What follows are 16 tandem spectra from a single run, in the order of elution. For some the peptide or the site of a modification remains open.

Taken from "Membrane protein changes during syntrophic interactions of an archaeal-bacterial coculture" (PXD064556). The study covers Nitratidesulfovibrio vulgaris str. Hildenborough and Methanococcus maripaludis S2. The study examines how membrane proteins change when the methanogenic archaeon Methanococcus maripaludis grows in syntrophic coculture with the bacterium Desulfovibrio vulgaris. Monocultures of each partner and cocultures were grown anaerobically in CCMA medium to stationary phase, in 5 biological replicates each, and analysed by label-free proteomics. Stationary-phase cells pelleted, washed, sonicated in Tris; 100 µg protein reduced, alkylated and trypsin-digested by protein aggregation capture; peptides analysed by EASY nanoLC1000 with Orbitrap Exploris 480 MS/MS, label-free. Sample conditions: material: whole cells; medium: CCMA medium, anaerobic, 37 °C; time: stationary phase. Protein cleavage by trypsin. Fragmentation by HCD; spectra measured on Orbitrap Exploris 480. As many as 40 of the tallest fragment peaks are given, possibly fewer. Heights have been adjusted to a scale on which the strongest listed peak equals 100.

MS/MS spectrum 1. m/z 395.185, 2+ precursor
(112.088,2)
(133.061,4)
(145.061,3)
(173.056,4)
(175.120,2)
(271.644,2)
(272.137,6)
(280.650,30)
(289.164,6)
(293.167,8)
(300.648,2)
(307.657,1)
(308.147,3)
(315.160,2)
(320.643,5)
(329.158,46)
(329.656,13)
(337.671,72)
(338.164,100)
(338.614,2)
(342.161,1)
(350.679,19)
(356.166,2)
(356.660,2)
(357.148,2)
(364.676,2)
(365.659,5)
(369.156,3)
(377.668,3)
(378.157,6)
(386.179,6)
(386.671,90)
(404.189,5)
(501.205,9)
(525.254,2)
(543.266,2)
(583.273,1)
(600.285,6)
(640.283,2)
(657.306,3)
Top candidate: DGGRDRN
Probability correct: 90%
Marked peaks:
  112.088 imm. R-NH3
  133.061 y1
  145.061 a2
  173.056 b2
  271.644 y4-H2O(2+)
  272.137 y2-NH3
  280.650 y4(2+)
  289.164 y2
  300.648 y5-NH3(2+)
  320.643 b6-NH3(2+)
  329.158 b6(2+)
  337.671 y6(2+)
  369.156 b4-NH3
  386.179 b4
  386.671 precursor-NH3(2+)
  404.189 y3
  501.205 b5
  543.266 y4-NH3
  600.285 y5-NH3
  640.283 b6-NH3
  657.306 b6

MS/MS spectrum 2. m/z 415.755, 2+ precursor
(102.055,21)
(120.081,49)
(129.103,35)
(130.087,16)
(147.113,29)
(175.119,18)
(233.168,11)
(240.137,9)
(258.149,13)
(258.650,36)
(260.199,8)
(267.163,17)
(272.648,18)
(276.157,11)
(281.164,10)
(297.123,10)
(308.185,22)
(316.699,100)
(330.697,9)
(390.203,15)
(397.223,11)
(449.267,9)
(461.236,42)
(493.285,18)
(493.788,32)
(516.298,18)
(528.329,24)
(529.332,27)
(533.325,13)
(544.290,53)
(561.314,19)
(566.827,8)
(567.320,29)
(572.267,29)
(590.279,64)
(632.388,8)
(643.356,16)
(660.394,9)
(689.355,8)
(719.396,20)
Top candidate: unknown

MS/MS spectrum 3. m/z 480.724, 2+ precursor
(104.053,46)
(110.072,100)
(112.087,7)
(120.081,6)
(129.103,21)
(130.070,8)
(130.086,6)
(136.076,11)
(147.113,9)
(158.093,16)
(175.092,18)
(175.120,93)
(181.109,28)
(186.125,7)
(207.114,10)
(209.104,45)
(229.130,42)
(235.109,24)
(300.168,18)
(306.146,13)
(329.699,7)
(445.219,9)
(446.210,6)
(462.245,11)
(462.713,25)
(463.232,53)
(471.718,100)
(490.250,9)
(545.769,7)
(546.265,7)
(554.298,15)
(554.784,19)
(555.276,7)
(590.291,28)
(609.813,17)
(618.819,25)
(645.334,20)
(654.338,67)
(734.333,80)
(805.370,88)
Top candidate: not identified

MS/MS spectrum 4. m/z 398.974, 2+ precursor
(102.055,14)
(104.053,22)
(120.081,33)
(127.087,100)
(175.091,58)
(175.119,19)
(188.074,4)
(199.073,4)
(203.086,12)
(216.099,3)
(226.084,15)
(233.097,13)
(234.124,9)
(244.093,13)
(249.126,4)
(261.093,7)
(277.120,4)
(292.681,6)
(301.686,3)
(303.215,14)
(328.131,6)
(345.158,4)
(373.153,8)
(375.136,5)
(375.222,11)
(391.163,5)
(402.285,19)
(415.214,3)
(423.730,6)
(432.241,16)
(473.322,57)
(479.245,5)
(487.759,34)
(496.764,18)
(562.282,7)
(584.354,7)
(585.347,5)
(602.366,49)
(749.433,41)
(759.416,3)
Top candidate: no confident match

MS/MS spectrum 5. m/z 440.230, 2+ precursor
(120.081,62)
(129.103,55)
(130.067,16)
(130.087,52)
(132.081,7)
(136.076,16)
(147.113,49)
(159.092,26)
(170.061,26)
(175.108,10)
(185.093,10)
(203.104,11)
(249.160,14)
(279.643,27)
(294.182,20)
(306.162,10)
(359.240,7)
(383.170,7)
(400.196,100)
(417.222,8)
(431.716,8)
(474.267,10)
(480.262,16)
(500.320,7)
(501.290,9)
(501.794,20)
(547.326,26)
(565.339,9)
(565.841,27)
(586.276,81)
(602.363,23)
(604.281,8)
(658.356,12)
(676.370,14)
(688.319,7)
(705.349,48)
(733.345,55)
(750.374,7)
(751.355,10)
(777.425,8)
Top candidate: no confident match

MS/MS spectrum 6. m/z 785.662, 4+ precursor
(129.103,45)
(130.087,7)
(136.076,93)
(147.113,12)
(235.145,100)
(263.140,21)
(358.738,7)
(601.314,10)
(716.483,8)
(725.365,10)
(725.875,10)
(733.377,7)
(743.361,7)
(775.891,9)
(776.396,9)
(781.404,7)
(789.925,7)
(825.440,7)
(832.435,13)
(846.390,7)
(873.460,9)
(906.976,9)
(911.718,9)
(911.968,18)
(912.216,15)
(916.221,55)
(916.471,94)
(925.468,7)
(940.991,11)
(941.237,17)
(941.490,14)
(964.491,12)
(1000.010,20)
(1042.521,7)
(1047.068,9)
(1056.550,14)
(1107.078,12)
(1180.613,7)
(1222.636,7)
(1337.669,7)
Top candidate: no confident match

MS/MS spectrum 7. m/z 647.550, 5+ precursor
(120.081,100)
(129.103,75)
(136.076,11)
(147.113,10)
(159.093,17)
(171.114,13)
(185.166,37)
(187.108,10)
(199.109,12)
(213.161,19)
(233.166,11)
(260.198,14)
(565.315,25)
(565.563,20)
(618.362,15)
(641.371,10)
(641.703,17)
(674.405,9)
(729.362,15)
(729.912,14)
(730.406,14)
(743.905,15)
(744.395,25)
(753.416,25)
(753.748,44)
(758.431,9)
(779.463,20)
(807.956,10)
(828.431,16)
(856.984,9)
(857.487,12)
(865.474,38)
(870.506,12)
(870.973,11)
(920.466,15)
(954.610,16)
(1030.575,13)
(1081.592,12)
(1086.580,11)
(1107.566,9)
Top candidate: no confident match

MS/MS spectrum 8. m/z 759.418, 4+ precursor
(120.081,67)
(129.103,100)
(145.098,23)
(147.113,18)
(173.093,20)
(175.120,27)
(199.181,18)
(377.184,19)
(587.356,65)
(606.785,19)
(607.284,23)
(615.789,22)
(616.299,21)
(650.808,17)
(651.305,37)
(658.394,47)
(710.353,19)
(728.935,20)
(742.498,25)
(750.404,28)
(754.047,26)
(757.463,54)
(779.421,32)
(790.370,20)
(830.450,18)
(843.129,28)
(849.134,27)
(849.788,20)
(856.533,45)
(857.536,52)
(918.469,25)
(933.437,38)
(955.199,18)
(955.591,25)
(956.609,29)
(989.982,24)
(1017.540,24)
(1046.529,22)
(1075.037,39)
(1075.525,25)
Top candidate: unidentified

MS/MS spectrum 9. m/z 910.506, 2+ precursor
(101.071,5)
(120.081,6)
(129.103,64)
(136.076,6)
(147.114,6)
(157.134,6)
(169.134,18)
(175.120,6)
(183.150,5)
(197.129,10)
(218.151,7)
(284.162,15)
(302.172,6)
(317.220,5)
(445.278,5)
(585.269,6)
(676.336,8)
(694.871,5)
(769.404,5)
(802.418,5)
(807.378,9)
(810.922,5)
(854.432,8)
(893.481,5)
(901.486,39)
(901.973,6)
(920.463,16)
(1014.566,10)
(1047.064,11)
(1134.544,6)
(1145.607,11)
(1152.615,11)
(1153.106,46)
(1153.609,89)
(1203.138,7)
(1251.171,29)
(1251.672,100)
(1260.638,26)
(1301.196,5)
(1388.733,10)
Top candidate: no reliable match

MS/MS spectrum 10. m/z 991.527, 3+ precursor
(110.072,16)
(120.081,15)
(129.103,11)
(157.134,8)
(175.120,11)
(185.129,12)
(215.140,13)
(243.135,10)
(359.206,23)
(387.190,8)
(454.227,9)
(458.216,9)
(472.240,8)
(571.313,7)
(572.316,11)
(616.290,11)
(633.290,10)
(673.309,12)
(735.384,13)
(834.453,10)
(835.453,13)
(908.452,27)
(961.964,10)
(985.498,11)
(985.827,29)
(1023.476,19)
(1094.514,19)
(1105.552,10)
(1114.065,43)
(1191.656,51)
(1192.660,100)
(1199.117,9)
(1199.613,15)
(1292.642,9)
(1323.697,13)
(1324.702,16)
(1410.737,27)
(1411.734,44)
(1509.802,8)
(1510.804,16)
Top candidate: no peptide assigned
Some peaks fit a peptide that may have been co-isolated: AIASEVSMPFIVYNVPSR, charge 2, m/z 990.53; its peaks: y1 175.120, b2 185.129, y3 359.206, b5 472.240, y5 572.316, y6 735.384, y10 1191.656

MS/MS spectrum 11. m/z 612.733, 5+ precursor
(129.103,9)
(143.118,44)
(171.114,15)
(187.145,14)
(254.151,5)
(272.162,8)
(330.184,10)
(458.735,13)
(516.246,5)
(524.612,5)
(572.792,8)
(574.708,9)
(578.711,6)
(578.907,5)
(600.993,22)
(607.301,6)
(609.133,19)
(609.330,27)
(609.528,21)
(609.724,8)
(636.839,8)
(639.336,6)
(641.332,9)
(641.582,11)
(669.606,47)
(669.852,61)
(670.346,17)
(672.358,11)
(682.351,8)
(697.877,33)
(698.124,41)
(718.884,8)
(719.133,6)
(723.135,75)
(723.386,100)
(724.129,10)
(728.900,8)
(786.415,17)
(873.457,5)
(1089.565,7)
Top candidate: no reliable match

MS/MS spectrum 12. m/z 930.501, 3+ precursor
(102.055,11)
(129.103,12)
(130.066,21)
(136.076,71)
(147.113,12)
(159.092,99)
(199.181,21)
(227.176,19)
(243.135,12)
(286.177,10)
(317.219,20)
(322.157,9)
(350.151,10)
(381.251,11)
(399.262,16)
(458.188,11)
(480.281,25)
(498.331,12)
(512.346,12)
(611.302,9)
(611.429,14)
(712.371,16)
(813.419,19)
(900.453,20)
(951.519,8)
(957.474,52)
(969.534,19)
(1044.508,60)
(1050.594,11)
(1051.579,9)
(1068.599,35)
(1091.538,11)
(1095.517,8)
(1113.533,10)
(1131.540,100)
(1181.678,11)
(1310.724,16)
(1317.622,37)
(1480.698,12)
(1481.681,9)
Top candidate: unidentified
Some peaks fit a peptide that may have been co-isolated: ILTALVNDEVLEYWSSGSTTMYGLK, charge 3, m/z 930.81; its peaks: y1 147.113, b2 227.176, y3 317.219, b4 399.262, y4 480.281, b5 512.346, y6 712.371, y7 813.419, y8 900.453, y9 957.474, y10 1044.508, b10 1068.599, y11 1131.540, b11 1181.678, b12 1310.724, y12 1317.622

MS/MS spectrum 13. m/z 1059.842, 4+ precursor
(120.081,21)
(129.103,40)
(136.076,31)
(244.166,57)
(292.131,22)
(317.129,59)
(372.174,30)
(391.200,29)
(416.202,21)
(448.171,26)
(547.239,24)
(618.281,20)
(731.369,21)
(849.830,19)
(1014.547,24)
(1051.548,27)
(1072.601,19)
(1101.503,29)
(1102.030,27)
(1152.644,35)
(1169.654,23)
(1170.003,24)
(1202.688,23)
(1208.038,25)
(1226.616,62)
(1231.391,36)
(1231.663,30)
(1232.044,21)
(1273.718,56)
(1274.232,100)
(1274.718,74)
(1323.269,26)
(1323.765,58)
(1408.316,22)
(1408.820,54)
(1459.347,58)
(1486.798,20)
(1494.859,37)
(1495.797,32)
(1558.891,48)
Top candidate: MANMVALGAYVQATGIVPLEAVKESLKSVISAHYSHLIPK
Probability correct: 60%
Marked peaks:
  129.103 y1-H2O
  136.076 imm. Y
  244.166 y2
  292.131 internal GAY
  317.129 b3
  391.200 internal YVQ
  416.202 internal ANMV
  448.171 b4
  547.239 b5
  618.281 b6
  731.369 b7
  1273.718 y23(2+)
  1323.269 y24(2+)
  1323.765 y24(2+)+i
  1408.316 y26(2+)
  1408.820 y26(2+)+i

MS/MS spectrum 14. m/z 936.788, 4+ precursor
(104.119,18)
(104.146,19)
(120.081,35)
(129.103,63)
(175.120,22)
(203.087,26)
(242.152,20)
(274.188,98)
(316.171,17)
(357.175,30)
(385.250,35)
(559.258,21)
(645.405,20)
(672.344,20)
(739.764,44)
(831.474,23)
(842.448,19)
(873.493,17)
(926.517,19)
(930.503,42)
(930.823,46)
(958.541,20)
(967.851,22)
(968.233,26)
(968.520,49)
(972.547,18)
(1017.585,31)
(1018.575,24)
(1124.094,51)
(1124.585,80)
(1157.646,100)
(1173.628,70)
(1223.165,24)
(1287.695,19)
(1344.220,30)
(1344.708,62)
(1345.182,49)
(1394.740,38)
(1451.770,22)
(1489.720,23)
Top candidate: no reliable match

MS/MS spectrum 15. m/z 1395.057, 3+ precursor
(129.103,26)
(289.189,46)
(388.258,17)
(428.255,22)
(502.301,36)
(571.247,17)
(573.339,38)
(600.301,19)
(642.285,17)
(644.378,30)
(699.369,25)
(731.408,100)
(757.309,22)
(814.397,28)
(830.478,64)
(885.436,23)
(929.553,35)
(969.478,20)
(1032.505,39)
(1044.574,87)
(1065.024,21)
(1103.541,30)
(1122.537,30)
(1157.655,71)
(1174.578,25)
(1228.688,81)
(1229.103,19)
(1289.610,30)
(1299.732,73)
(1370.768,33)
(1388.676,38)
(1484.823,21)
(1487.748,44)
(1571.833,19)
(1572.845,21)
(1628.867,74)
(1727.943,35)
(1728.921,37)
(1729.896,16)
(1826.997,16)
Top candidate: unassigned

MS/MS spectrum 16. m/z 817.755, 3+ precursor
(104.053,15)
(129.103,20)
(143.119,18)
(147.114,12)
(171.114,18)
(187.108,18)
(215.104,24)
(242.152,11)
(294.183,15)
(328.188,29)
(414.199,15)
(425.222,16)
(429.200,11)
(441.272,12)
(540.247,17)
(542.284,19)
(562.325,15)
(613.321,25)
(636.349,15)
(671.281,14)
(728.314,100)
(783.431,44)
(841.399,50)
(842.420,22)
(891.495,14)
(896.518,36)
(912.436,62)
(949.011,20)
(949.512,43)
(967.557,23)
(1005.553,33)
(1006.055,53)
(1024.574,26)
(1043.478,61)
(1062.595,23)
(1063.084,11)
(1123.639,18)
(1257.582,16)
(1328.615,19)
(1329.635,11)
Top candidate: AVEELAK[Acetyl]IAGVADVMALGMDMFK
Probability correct: 99%
Marked peaks:
  104.053 imm. M
  129.103 y1-H2O
  143.119 a2
  147.114 y1
  171.114 b2
  187.108 internal DV-CO
  215.104 internal DV
  242.152 internal AK[Acetyl]
  294.183 y2
  425.222 y3
  429.200 b4
  540.247 y4
  542.284 b5
  562.325 b11(2+)
  613.321 b6
  728.314 y6
  783.431 b7
  841.399 y7
  896.518 b8
  912.436 y8
  967.557 b9
  1024.574 b10
  1043.478 y9
  1123.639 b11
  1257.582 y11
  1328.615 y12